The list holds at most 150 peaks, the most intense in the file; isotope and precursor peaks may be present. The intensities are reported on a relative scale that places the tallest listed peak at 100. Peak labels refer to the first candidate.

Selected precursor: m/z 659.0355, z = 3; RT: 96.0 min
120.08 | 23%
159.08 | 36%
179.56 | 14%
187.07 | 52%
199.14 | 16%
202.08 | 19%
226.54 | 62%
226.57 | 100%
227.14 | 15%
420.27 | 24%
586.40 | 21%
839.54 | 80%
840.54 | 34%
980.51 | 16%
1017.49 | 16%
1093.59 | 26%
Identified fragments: 120.08 [Imm-F], 159.08 [a2], 187.07 [b2], 202.08 [internal SN], 420.27 [y8++], 586.40 [y5], 839.54 [y8], 840.54 [y8 M+1]
Hits:
1. GELDISNFFLPGVPTLKK, weak

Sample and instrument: In terms of species, the sample is from Fervidobacterium gondwanense DSM 13020. Proteins were digested with trypsin. Instrument: Orbitrap Exploris 480.